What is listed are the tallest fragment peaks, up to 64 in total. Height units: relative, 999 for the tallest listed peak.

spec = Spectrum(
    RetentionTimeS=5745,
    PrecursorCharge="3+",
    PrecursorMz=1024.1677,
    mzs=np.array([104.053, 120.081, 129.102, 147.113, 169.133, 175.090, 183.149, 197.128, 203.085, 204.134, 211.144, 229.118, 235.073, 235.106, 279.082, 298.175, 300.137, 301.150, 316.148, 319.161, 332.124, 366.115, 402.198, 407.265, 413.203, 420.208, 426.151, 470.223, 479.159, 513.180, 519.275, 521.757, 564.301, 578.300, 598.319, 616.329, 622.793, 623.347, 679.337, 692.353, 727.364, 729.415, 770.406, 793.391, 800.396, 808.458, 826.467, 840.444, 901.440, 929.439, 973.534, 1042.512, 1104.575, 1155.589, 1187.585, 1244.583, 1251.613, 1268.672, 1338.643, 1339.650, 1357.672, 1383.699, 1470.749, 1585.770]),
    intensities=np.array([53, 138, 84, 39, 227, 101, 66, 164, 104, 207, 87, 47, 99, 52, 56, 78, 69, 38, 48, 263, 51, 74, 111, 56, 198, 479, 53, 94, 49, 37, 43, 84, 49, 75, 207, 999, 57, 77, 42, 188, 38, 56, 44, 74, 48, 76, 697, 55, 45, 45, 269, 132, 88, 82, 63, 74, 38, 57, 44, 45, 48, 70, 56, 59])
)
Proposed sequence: MAPVGTDKELSDLLDFSM[Oxidation]MFPLPVTN[Deamidated]GK, strong, 95%
Molecular formula: C136H216N30O44S3
Calculated mass: 3069.4749 Da
Bond coverage: 20 of 27
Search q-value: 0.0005
Organism: Homo sapiens
Measured neutral mass: 3069.481 Da
Residues whose order the peaks leave open: M1-A2, V4-K8, L10-D12
Identified fragments: y6+ at 616.329 | y8+ at 826.467 | y4+ at 420.208 | y9+ at 973.534 | y3+ at 319.161 | int. PV-CO at 169.133 | y6-H2O+ at 598.319 | y2+ at 204.134 | int. PVTN[Deamidated] at 413.203 | int. PV at 197.128 | F immonium at 120.081 | y4-H2O+ at 402.198 | b2+ at 203.085 | a2+ at 175.090 | int. SM[Oxidation] at 235.073 | int. PVGTD at 470.223 | y10+ at 1104.575 | int. PL at 211.144 | y1-H2O+ at 129.102 | int. PVT at 298.175 | y8-H2O+ at 808.458 | b12+ at 1244.583 | int. SM[Oxidation]M at 366.115 | b15++ at 793.391 | b3+ at 300.137 | int. PL-CO at 183.149 | b15+ at 1585.770 | b12++ at 622.793 | b14+ at 1470.749 | int. M[Oxidation]M at 279.082 | y7+ at 729.415 | int. PLPV at 407.265 | M immonium at 104.053 | int. M[Oxidation]MF at 426.151 | int. FS at 235.106 | b13+ at 1357.672 | int. LSD at 316.148 | b8+ at 800.396 | int. DL at 229.118 | b9+ at 929.439 | b17-H2O++ at 901.440 | b13-H2O+ at 1339.650 | y12+ at 1338.643 | y5+ at 519.275 | b13++ at 679.337 | y1+ at 147.113 | y3-H2O+ at 301.150 | b14-NH3++ at 727.364 | y11+ at 1251.613 | int. FSM[Oxidation]M at 513.180

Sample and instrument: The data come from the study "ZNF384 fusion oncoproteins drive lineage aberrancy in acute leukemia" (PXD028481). The specimen is from Homo sapiens. The proteins underwent trypsin digestion. The instrument was Q Exactive, and the fragmentation method was HCD.